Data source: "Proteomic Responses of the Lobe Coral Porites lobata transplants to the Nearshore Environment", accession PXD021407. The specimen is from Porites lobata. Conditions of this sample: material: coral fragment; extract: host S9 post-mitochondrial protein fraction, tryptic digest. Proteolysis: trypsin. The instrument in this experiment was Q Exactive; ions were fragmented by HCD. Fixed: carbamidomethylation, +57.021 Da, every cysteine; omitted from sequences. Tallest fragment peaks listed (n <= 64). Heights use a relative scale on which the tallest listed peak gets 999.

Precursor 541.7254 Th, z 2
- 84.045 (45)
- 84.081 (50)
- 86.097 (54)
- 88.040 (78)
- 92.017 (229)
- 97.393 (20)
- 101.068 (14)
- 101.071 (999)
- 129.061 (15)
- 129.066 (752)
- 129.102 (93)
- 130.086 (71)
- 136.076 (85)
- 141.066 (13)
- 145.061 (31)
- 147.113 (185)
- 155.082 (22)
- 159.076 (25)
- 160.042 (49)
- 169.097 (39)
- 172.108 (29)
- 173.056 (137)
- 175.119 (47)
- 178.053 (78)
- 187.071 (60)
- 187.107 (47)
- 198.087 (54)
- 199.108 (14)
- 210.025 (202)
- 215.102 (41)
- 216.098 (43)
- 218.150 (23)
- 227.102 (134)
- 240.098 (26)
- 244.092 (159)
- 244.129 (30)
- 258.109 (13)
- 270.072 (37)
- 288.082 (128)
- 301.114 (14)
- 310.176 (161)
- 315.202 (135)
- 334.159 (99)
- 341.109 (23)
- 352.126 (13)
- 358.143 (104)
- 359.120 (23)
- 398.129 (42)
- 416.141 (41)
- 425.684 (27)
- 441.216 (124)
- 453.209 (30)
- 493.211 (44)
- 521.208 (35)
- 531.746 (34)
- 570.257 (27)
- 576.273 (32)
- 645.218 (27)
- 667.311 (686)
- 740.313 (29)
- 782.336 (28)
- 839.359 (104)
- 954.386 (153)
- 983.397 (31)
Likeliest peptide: GADGDPEMYK
Probability: 0.99
Mods: none
Error: -2.2 ppm
Bond coverage: 8 of 9
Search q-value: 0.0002
Protein: Peptidase S1 domain-containing protein (PLOB_00020214, A0ABN8RFY5)
Location: 1110-1119
Species: Porites lobata
Peak labels:
ion	m/z
a2	101.07
b2	129.07
y5	667.31
y1	147.11
y2	310.18
b3	244.09
y8	954.39
internal-DG	173.06
internal-PE	227.10
internal-DGD	288.08
y3	441.22
y7	839.36
internal-PEM	358.14
y5^2	334.16
y1-H2O	129.10
Y immonium	136.08
D immonium	88.04
y1-NH3	130.09
internal-AD	187.07
K-NH3 immonium	84.08
E-H2O immonium	84.05
a3	216.10
b5-H2O	398.13
b5	416.14
internal-PEMY	521.21
internal-DG-CO	145.06
y6	782.34
y4	570.26
internal-AD-CO	159.08
internal-ADGD	359.12
internal-PE-CO	199.11
b4	301.11